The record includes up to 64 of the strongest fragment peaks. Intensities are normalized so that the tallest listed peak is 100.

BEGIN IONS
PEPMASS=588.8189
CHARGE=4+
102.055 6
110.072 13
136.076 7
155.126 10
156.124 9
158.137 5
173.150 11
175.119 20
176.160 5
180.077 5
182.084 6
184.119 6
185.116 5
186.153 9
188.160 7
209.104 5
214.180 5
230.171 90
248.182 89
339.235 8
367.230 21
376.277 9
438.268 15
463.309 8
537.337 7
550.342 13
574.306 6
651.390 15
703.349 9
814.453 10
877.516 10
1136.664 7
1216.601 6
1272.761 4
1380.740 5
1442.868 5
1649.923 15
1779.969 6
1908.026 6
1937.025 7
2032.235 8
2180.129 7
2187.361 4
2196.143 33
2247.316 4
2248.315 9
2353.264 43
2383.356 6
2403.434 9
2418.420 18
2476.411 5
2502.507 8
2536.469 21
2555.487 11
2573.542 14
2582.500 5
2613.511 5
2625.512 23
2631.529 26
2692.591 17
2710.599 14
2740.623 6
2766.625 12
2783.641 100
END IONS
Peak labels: y1 at 175.12, y7 at 1136.66, y9 at 1380.74, y11 at 1649.92, b3 at 574.31, b4 at 703.35, b8 at 1216.60, immonium E at 102.06, immonium Y at 136.08, intact tag at 230.17
Candidate: [+229.1629]-SQEELREDK[+229.1629]AYQLER - strong
Elemental formula: C95[13C]8H168N26[15N]2O34 | Theoretical neutral mass: 2351.2487 Da | Precursor mass error: -0.9 ppm | Protein match: Afadin (AFDN, P55196) | Protein positions: 1275-1289 | Order not shown by the fragments: S1-E3, L5-R6, E7-D8, K9-E14

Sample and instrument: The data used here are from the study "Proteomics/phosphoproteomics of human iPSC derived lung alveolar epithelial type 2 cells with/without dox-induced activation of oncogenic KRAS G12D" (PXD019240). Material from Homo sapiens was analysed. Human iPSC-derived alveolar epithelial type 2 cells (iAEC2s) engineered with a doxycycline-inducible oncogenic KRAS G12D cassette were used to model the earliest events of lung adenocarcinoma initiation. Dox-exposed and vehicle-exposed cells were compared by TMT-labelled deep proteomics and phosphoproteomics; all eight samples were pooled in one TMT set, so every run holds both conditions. Conditions of this sample: strain: iPSC line with NKX2-1 GFP and SFTPC tdTomato reporters; material: iPSC-derived alveolar epithelial type 2 cells; genotype: doxycycline-inducible KRAS G12D in AAVS1; extract: whole proteome; tmt mix: doxycycline vs vehicle. Digestion: trypsin. Instrument = Q Exactive HF-X. Peaks come from MaxQuant's processed lists, in which most multiply charged fragments are given as 1+.